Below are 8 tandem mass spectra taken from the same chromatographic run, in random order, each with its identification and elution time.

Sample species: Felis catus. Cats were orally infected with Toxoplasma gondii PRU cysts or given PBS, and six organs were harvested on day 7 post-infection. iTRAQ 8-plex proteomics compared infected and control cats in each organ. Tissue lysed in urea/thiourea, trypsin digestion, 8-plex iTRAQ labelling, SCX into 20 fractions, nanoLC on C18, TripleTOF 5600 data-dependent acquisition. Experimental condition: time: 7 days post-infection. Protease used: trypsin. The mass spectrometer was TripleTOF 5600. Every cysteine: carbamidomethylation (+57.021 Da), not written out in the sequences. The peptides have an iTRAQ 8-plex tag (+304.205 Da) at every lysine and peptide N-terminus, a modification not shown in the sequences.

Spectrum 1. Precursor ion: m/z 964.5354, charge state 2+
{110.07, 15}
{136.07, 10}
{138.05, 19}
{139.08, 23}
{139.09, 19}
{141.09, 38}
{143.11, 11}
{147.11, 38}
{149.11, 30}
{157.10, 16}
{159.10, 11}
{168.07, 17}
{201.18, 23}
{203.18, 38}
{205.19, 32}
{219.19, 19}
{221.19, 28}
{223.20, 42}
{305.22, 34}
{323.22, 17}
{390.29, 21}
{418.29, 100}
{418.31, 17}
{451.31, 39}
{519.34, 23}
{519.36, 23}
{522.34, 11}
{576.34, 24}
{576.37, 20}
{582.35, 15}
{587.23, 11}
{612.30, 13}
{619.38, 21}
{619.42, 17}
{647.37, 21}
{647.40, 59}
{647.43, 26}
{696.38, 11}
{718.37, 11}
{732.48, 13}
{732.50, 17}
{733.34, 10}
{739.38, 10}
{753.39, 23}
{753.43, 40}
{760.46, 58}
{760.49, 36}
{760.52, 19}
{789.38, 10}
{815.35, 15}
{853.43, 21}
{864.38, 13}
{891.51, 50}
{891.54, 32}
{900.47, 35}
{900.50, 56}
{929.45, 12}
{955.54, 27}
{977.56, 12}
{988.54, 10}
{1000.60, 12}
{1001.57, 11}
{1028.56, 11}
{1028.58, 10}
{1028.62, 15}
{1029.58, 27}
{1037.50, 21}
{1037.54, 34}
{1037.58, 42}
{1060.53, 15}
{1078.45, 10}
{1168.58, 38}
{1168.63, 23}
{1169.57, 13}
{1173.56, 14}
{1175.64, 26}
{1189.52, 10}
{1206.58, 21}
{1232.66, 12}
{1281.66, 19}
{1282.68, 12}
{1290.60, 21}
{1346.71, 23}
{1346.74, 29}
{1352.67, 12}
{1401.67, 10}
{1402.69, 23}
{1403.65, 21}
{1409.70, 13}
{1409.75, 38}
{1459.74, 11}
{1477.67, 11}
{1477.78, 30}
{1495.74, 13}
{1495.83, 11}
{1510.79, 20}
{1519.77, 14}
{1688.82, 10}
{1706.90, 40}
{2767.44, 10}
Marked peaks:
ion	m/z
y1	451.31
y2	582.35
y4	753.43
y5	900.50
y6	1037.54
y7	1168.58
y8	1281.66
y10	1409.75
y11	1510.79
b1	418.29
b2	519.34
b3	576.37
b4	647.40
b5	760.49
b6	891.54
b7	1028.58
b8	1175.64
b9	1232.66
b10	1346.71
b11	1477.78
b11^2+	739.38
b11-18	1459.74
parent-18^2+	955.54
imm(H)	110.07
Candidates: {"LTGAIMHFGNMK": "99%"}
Eluted at 40.7 min

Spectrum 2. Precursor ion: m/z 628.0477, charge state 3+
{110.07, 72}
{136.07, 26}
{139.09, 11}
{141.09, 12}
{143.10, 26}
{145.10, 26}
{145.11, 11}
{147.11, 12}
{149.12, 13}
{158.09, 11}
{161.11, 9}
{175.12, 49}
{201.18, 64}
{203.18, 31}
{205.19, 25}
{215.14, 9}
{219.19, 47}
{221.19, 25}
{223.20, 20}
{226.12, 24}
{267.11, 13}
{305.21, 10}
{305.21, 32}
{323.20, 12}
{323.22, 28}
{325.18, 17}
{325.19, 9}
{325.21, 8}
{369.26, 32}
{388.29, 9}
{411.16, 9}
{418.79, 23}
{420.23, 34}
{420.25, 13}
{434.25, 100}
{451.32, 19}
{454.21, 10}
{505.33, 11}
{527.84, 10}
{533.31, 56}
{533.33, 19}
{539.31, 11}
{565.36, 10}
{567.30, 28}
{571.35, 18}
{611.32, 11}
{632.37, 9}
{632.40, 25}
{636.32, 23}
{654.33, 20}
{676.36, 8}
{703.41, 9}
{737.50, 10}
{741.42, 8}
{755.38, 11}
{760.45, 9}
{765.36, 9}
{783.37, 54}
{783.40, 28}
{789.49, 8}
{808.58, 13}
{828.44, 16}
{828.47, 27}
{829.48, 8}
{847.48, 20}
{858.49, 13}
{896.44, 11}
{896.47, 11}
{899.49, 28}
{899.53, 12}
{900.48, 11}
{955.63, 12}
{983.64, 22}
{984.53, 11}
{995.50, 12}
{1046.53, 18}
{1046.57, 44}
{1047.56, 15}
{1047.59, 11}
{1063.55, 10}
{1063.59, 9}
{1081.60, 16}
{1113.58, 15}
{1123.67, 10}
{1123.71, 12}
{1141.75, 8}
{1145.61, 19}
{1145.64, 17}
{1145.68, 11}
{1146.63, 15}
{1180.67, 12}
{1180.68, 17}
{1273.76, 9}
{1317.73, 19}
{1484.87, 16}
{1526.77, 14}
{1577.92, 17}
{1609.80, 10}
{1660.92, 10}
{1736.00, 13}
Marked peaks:
ion	m/z
y1	175.12
y6	741.42
y7	828.47
y8	899.49
y9	1046.57
y10	1145.64
b1	737.50
b1^2+	369.26
b2^2+	418.79
b3	983.64
b4^2+	527.84
b5^2+	571.35
y1-17	158.09
y5-17	611.32
b5-18	1123.71
a2	808.58
a3	955.63
whole tag	305.21
Candidates: {"KVFASLPQVER": "99%"}
Eluted at 32.6 min

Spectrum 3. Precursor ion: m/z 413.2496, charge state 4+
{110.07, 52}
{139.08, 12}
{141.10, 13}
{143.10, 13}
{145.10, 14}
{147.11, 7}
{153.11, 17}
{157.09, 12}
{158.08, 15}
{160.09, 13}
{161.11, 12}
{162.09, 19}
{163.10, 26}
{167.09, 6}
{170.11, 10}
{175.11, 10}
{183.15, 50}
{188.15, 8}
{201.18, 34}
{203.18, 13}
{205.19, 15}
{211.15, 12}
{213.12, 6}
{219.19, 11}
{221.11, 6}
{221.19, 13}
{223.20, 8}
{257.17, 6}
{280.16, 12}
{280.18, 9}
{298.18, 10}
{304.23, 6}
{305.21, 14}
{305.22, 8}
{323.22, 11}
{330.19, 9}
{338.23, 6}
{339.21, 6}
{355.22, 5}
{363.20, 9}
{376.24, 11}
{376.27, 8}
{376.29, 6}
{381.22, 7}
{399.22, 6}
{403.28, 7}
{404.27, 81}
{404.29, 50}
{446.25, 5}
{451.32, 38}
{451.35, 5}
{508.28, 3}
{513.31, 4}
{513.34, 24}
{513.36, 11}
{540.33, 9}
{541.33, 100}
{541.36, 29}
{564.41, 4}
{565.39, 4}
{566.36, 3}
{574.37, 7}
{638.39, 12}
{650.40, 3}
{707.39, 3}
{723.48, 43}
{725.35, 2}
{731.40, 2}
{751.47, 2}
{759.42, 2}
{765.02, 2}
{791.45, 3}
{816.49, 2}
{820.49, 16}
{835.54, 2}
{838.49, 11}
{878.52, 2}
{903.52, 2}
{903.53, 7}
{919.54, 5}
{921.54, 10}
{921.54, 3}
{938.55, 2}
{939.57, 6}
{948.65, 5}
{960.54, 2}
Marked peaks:
ion	m/z
y1	451.32
y2	564.41
b1	404.27
b2	541.33
b3	638.39
b4	751.47
b4^2+	376.24
b6	939.57
b5-18	820.49
b6-18	921.54
a1	376.29
a2	513.34
a4	723.48
PIS internal	298.18
PIST internal	399.22
imm(H)	110.07
Candidates: {"VHPISTM(ox)IK": "99%"}
Eluted at 21.9 min

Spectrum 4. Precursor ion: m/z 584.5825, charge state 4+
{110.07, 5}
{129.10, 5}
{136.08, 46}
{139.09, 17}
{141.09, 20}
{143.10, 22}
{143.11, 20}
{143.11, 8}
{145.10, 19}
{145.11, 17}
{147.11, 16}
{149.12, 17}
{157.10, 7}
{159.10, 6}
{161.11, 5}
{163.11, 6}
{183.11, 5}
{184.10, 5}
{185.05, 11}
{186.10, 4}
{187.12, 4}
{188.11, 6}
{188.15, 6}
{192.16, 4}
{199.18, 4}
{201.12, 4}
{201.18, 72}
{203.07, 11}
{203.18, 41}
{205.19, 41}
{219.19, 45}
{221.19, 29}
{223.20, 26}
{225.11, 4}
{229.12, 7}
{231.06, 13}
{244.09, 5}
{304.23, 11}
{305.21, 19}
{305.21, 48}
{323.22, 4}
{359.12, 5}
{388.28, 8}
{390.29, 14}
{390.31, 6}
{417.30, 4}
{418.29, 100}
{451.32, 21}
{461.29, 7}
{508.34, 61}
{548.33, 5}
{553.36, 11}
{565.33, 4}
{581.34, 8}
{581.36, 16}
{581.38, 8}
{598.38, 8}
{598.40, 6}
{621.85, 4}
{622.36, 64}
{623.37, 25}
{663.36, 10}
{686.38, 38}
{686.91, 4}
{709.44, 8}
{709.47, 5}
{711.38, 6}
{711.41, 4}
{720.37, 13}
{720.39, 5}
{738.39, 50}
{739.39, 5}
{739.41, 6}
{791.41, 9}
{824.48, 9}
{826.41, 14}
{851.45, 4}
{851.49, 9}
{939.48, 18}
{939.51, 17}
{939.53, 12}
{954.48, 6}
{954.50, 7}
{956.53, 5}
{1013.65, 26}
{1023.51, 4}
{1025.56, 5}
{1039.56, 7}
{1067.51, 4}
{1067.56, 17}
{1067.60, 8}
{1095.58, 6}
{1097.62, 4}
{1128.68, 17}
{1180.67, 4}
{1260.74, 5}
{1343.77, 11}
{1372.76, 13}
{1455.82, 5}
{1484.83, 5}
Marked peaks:
ion	m/z
y1	451.32
y2	508.34
y3	623.37
y4	738.39
y5	851.49
b1	418.29
b2	581.36
b3	1013.65
b4	1128.68
b5^2+	622.36
b6^2+	686.38
b7	1484.83
y4-18	720.39
a1	390.29
a2	553.36
DDQ internal	359.12
KDD internal	663.36
KDDQ internal	791.41
imm(Y)	136.08
whole tag	305.21
Candidates: {"LYKDDQLLDDGK": "99%"}
Eluted at 31.1 min

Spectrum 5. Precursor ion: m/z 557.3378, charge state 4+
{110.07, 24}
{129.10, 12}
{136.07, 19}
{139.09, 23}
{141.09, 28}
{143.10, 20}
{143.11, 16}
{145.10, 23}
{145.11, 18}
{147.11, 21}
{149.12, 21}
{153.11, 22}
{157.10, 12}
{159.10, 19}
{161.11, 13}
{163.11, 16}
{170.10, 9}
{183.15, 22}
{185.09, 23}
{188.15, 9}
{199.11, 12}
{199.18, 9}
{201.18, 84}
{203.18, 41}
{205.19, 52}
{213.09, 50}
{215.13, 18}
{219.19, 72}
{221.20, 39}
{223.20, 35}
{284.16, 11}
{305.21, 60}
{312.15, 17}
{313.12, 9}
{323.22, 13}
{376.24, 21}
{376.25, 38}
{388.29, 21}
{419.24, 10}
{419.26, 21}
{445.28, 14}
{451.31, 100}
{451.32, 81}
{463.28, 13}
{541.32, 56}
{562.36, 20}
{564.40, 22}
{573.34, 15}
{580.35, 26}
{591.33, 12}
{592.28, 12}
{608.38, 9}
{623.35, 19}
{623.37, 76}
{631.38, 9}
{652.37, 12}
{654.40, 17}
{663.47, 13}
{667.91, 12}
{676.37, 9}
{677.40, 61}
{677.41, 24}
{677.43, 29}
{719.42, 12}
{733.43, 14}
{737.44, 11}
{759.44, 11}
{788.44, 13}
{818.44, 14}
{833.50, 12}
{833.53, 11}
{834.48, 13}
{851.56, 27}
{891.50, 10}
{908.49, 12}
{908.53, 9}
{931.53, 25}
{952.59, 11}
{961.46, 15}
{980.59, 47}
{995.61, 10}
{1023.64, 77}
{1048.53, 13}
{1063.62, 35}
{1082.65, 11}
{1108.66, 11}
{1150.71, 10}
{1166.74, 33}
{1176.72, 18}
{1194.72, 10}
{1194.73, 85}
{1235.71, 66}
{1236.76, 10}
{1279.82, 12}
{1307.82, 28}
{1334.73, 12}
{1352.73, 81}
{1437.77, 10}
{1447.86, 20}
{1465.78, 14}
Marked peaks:
ion	m/z
y1	451.32
y2	580.35
y3	677.41
b1	419.26
b2	851.56
b3	980.59
b4^2+	541.32
b5	1194.73
b6	1307.82
b6^2+	654.40
y2-18	562.36
y4-18	788.44
b4-18	1063.62
b5-18	1176.72
a3	952.59
a5	1166.74
a6	1279.82
whole tag	305.21
Candidates: {"NKETLIIEPEK": "99%"}
Eluted at 27.8 min

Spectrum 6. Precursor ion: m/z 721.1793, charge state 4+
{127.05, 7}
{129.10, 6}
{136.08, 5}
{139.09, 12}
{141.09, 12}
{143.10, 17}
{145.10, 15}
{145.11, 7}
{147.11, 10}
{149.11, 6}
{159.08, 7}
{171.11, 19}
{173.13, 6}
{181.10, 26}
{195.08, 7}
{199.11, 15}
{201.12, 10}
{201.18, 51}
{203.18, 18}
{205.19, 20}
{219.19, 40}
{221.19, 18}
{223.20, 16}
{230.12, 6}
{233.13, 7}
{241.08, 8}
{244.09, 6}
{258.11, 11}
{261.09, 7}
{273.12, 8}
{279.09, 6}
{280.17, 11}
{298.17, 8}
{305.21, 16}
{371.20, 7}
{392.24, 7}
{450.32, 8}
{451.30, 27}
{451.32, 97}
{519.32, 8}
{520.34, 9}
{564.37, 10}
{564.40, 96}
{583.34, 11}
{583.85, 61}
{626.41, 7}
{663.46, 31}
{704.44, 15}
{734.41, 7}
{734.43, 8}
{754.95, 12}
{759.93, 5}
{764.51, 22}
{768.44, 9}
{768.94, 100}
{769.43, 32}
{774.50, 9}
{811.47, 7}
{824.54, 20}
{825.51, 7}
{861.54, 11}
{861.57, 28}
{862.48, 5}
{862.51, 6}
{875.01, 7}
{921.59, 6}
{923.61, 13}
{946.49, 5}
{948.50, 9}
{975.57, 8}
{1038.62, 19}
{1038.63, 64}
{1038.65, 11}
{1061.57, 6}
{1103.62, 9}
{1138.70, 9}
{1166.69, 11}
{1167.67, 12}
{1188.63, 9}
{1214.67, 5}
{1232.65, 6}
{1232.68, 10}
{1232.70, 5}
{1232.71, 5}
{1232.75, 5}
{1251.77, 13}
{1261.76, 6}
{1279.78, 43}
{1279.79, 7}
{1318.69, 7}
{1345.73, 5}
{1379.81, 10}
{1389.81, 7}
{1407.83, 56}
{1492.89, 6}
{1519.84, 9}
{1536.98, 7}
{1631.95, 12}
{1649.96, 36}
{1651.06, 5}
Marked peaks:
ion	m/z
y1	451.32
y2	564.40
y3	663.46
y4	764.51
y5	861.57
y9	1232.75
b1	392.24
b2	824.54
b3	923.61
b4	1038.63
b5	1166.69
b5^2+	583.85
b6	1279.78
b7	1407.83
b8^2+	768.94
b9	1649.96
b10^2+	875.01
b6-18	1261.76
b7-18	1389.81
b8-17	1519.84
b8-18^2+	759.93
b9-18	1631.95
a5	1138.70
TG internal	159.08
PT-28 internal	171.11
PT-18 internal	181.10
PT internal	199.11
VT internal	201.12
DQ internal	244.09
QE internal	258.11
PTV-18 internal	280.17
PTV internal	298.17
whole tag	305.21
Candidates: {"SKVDQIQEIVTGNPTVIK": "99%"}
Eluted at 38.0 min

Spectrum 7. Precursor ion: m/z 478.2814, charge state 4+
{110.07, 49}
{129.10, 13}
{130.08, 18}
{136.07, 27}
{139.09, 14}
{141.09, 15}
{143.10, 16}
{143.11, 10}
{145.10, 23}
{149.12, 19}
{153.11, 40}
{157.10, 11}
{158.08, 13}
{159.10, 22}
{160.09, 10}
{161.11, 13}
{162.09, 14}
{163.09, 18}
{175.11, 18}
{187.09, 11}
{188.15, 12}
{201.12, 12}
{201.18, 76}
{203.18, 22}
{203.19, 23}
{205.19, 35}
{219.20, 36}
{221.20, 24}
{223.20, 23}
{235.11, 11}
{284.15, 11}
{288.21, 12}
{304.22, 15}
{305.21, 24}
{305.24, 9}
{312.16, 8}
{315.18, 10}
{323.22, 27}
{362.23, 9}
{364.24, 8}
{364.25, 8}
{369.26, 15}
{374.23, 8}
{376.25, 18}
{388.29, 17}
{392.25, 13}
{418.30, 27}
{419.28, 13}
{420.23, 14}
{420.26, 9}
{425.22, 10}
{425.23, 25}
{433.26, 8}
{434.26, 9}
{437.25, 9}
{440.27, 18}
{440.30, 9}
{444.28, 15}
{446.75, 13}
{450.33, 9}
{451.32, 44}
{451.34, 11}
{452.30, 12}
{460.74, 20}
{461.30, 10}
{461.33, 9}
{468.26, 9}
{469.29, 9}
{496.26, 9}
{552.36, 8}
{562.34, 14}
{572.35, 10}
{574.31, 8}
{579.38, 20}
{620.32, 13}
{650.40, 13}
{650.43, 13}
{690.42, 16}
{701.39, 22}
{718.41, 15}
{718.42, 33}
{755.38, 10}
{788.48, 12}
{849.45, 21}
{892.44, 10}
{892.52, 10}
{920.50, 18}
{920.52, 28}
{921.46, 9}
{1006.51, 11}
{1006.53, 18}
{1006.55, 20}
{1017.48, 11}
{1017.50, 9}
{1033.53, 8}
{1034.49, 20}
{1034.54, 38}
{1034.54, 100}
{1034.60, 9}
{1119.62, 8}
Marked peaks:
ion	m/z
y1	451.32
y2	579.38
b3	718.42
b4	849.45
b4^2+	425.23
b5	920.50
b5^2+	460.74
b6	1034.54
b7^2+	574.31
y2-17	562.34
b2-17	572.35
b3-17	701.39
b6-17	1017.50
a3	690.42
a6	1006.53
Candidates: {"RQEMANILAQK": "99%"}
Eluted at 31.4 min

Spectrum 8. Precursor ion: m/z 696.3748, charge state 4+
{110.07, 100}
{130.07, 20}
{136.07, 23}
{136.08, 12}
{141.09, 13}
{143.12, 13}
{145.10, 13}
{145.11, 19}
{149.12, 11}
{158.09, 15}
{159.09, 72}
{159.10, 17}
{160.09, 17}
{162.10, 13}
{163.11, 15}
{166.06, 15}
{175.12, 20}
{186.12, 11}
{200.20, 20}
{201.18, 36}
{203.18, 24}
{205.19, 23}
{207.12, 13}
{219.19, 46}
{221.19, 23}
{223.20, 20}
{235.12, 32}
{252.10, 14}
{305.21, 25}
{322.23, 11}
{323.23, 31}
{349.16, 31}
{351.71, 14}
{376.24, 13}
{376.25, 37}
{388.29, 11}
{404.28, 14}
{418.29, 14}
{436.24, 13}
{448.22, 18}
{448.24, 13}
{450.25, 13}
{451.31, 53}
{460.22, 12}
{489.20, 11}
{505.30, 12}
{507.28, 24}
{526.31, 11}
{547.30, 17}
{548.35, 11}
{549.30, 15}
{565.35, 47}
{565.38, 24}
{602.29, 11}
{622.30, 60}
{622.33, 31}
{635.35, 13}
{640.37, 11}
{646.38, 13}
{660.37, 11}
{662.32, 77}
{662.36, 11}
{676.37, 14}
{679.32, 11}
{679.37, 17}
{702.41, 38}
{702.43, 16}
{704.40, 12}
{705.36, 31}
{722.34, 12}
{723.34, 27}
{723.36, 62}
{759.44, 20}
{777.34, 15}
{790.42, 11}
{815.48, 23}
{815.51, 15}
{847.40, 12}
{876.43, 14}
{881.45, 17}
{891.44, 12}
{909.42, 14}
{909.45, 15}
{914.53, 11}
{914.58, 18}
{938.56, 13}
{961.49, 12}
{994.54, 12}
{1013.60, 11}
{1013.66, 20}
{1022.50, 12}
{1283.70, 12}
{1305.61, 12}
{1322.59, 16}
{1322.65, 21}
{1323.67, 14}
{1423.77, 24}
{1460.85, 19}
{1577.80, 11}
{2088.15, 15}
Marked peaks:
ion	m/z
y1	451.31
y3	702.41
y3^2+	351.71
y4	815.51
y5	914.58
y6	1013.66
y10	1460.85
b1	376.25
b2	507.28
b3	622.33
b4	723.36
b5	909.45
b9	1322.65
y7-17^2+	548.35
b4-18	705.36
b5-18	891.44
b9-17	1305.61
b13-18^2+	876.43
a5	881.45
PHN internal	349.16
HNVV internal	450.25
PHNVV internal	547.30
imm(H)	110.07
imm(W)	159.09
imm(W) isotope	160.09
Candidates: {"AMDTWLNADPHNVVVLHNK": "99%"}
Eluted at 37.2 min